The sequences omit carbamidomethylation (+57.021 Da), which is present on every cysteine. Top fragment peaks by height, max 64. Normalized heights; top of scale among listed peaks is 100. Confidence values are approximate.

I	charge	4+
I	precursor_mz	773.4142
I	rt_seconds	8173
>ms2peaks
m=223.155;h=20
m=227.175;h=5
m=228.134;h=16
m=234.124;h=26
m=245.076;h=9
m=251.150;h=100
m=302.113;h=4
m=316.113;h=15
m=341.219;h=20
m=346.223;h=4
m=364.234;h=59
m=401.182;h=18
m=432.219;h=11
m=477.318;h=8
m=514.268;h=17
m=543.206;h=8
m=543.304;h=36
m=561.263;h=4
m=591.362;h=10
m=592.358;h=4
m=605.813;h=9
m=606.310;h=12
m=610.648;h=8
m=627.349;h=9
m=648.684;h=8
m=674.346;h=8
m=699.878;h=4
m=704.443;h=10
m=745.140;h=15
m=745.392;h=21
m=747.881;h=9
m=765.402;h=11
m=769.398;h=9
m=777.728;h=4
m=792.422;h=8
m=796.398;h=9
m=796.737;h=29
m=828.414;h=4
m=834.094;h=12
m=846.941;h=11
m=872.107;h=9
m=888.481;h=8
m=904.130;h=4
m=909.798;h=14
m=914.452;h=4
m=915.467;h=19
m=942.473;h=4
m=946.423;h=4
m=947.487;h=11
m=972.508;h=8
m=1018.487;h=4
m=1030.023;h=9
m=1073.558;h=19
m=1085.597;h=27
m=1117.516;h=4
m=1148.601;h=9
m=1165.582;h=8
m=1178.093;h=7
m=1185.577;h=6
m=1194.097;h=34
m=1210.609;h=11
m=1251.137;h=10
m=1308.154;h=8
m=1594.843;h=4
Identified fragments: 432.219: y4 | 561.263: y5 | 674.346: y6 | 888.481: y8 | 1073.558: y10 | 1210.609: y11 | 605.813: y11^2 | 747.881: y13^2 | 846.941: y15^2 | 915.467: y16^2 | 610.648: y16^3 | 1165.582: y21^2 | 1194.097: y22^2 | 796.398: y22^3 | 834.094: y23^3 | 872.107: y24^3 | 909.798: y25^3 | 947.487: y26^3 | 745.140: y27^4 | 251.150: b2 | 364.234: b3 | 477.318: b4 | 591.362: b5 | 704.443: b6 | 1148.601: b11 | 699.878: b13^2 | 1185.577: y22-17^2 | 346.223: b3-18 | 223.155: a2 | 227.175: int(LL) | 228.134: int(LN) | 341.219: int(LLN) | 606.310: y11^2 13C | 745.392: y27^4 13C
Candidate peptides:
- LHLLNIGGSQDIHVVHFHGQTLLENGNK: confident
Formula: C137H216N42O40; Theoretical neutral mass: 3089.6159 Da; Matched intensity: 63%; Protein match: Coagulation factor V (F5, P12259); Protein's organism: Homo sapiens; Measured neutral mass: 3089.628 Da

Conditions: The sample under study is from Homo sapiens. The sample: material: peripheral blood mononuclear cell nuclear extract; treatment: none (nuclear proteome); extract: nuclear extract, FASP digest; method: label-free, SAX fractionation; fraction: SAX pH 4. The protease here was trypsin. Spectra were acquired by HCD fragmentation.